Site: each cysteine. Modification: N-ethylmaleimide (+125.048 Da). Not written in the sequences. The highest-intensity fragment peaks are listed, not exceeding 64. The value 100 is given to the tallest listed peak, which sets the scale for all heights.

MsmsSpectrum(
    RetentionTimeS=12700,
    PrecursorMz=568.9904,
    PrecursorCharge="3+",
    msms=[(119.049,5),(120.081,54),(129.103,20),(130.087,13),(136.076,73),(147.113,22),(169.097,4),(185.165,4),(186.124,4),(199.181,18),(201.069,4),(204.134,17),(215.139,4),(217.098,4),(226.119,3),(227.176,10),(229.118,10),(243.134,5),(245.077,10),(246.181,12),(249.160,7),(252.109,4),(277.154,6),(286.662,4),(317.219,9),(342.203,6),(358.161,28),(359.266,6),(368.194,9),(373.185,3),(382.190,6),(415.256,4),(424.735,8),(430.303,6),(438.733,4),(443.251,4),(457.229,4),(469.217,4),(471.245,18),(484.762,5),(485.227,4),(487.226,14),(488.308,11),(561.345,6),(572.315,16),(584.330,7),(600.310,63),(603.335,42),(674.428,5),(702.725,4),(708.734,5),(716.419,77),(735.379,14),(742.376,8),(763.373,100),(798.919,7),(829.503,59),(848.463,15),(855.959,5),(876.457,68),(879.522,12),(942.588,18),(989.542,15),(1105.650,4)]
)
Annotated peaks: y1-H2O = 129.10 | y1-NH3 = 130.09 | imm Y = 136.08 | y1 = 147.11 | internal LL-CO = 199.18 | internal EI-CO = 215.14 | internal LL = 227.18 | internal LD = 229.12 | internal EI = 243.13 | internal DE = 245.08 | y2 = 246.18 | internal IY-CO = 249.16 | internal IY = 277.15 | internal LLD = 342.20 | internal LDE = 358.16 | y3 = 359.27 | b6-H2O++ = 373.19 | b6++ = 382.19 | y7++ = 415.26 | b7++ = 438.73 | internal DEIV = 457.23 | b4-H2O = 469.22 | internal LLDE = 471.25 | b4 = 487.23 | y4 = 488.31 | a5 = 572.32 | b5 = 600.31 | y5 = 603.34 | y6 = 716.42 | a6 = 735.38 | b6 = 763.37 | y7 = 829.50 | a7 = 848.46 | b7 = 876.46 | y8 = 942.59 | b8 = 989.54 | y9 = 1105.65
Peptide: NRESIYLLLDEIVK
Estimated confidence: near certain, 99%
Alternatives: none in contention
Molecular formula: C77H129N19O24; Calculated mass: 1703.9458 Da; Bond coverage: 10 of 13; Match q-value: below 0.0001; Species: Drosophila melanogaster

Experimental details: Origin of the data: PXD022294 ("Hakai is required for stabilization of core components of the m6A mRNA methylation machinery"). Source organism: Drosophila melanogaster. Sample details: strain: S2R+; material: cells; genotype: control knockdown (lacZ dsRNA). Protein cleavage by trypsin. The measurements used Q Exactive Plus as the mass spectrometer and HCD for fragmentation.